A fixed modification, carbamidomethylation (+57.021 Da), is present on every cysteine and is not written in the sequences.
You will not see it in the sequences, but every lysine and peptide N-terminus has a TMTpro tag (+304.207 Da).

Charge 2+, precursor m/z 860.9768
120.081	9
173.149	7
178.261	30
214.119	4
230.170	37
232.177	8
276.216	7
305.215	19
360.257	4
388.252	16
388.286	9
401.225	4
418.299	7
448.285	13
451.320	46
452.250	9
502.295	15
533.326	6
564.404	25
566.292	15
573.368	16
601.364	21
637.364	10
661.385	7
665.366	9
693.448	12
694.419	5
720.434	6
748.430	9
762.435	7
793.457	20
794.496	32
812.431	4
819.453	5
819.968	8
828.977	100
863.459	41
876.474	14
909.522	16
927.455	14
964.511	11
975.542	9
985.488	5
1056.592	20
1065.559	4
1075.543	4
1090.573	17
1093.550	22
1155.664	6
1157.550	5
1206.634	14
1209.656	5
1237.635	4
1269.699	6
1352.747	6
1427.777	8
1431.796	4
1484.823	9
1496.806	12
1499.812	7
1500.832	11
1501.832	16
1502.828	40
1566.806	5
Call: M(ox)NVFDTELK (prob. 0.99)
Molecular formula: C64[13C]14H127N13[15N]4O23S; Calculated mass: 1719.9363 Da; Precursor error: +1.6 ppm; Intensity explained: 55%; Bond coverage: 8 of 8; Source protein: Sarcoplasmic/endoplasmic reticulum calcium ATPase 2 (Atp2a2, O55143); Protein positions: 452-460
Matched peaks:
120.081	9 [imm. F]
173.149	7 [n/a]
178.261	30 [n/a]
214.119	4 [n/a]
230.170	37 [n/a]
232.177	8 [n/a]
276.216	7 [n/a]
305.215	19 [cleaved tag]
360.257	4 [n/a]
388.252	16 [n/a]
388.286	9 [n/a]
401.225	4 [n/a]
418.299	7 [n/a]
448.285	13 [n/a]
451.320	46 [y1+]
452.250	9 [b1+]
502.295	15 [b2-CH4SO+]
533.326	6 [n/a]
564.404	25 [y2+]
566.292	15 [b2+]
573.368	16 [n/a]
601.364	21 [b3-CH4SO+]
637.364	10 [a3+]
661.385	7 [n/a]
665.366	9 [b3+]
693.448	12 [y3+]
694.419	5 [n/a]
720.434	6 [n/a]
748.430	9 [b4-CH4SO+]
762.435	7 [n/a]
793.457	20 [n/a]
794.496	32 [y4+]
812.431	4 [b4+]
819.453	5 [n/a]
819.968	8 [n/a]
828.977	100 [precursor-CH4SO++]
863.459	41 [b5-CH4SO+]
876.474	14 [n/a]
909.522	16 [y5+]
927.455	14 [b5+]
964.511	11 [b6-CH4SO+]
975.542	9 [n/a]
985.488	5 [n/a]
1056.592	20 [y6+]
1065.559	4 [n/a]
1075.543	4 [n/a]
1090.573	17 [n/a]
1093.550	22 [b7-CH4SO+]
1155.664	6 [y7+]
1157.550	5 [b7+]
1206.634	14 [b8-CH4SO+]
1209.656	5 [n/a]
1237.635	4 [n/a]
1269.699	6 [y8+]
1352.747	6 [n/a]
1427.777	8 [n/a]
1431.796	4 [n/a]
1484.823	9 [n/a]
1496.806	12 [n/a]
1499.812	7 [n/a]
1500.832	11 [n/a]
1501.832	16 [n/a]
1502.828	40 [n/a]
1566.806	5 [n/a]

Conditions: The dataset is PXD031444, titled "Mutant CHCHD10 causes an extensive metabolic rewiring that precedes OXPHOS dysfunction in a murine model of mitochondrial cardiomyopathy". Derived from Mus musculus. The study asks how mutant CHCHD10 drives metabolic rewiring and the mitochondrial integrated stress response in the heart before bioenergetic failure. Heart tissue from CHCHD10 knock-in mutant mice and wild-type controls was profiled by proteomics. Enzymatic digestion was performed using trypsin. The peptide ions were fragmented by HCD; the mass spectrometer was Orbitrap Fusion Lumos.